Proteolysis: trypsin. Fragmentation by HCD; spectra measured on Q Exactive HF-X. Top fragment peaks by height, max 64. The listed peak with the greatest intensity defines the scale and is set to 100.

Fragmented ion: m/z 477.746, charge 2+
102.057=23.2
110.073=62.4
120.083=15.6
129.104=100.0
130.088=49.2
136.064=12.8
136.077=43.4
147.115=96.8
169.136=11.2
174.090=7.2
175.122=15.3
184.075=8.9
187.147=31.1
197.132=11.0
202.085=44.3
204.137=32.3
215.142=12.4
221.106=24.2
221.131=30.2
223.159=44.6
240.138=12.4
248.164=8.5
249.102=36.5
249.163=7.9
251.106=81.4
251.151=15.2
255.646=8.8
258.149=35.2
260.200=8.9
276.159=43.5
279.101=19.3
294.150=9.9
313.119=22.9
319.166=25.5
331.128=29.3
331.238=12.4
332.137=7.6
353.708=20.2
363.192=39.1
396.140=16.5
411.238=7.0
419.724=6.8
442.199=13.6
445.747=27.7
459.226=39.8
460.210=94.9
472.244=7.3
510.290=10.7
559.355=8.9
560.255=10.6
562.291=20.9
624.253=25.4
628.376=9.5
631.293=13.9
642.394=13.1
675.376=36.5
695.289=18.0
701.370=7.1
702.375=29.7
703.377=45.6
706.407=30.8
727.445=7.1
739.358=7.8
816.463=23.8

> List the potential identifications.
- (-17.03)-QHM(+15.99)LDAIK [99%]

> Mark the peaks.
110.07: imm(H), 129.10: y1-H2O+, 130.09: y1-NH3+, 147.12: y1+, 221.11: a2+, 249.10: b2+, 260.20: y2+, 331.24: y3+, 396.14: b3+, 445.75: precursor-CH4SO++, 559.36: y5+, 560.26: b5-CH4SO+, 624.25: b5+, 631.29: b6-CH4SO+, 642.39: y6-CH4SO+, 695.29: b6+

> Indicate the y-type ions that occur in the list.
y1, y2, y3 and y5.

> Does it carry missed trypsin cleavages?
No.

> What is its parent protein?
Lysine--tRNA ligase (lysS, A0A5F0MW90, Carnobacterium divergens), residues 323 to 330; the same sequence is also encoded elsewhere (other genes: 1).